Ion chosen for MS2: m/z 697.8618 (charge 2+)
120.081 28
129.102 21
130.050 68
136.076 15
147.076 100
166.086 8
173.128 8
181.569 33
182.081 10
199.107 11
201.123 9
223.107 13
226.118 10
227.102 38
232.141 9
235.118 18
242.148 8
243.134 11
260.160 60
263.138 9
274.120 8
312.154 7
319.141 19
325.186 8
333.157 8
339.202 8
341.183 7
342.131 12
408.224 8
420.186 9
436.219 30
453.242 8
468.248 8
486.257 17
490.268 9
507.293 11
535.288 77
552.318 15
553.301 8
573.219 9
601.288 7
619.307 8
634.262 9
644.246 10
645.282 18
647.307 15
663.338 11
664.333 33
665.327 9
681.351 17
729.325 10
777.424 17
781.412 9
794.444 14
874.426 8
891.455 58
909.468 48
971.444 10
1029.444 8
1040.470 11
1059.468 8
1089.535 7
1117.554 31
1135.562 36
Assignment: QPLNVEIDPEIQ
P(correct): 99%
PTMs: none
Molecular formula: C61H99N15O22
Cleavages seen: 9 of 11
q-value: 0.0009
Species: Homo sapiens
Peptide ends: one end was not made by the enzyme
Order taken from the database: Q1-P2, P9-E10
What each peak is: 147.076 [y1], 260.160 [y2], 486.257 [y4], 601.288 [y5], 226.118 [b2], 339.202 [b3], 453.242 [b4], 552.318 [b5], 681.351 [b6], 794.444 [b7], 909.468 [b8], 1135.562 [b10], 130.050 [y1-17], 242.148 [y2-18], 243.134 [y2-17], 468.248 [y4-18], 436.219 [b4-17], 535.288 [b5-17], 663.338 [b6-18], 664.333 [b6-17], 777.424 [b7-17], 891.455 [b8-18], 1117.554 [b10-18], 199.107 [int PE-28], 227.102 [int PE], 325.186 [int PLN], 342.131 [int DPE], 553.301 [int PLNVE]

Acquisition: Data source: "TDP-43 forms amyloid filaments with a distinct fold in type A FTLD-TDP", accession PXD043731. The sample material stems from Homo sapiens. Digestion of the proteins employed chymotrypsin. Precursors were fragmented using HCD; instrument: Orbitrap Eclipse.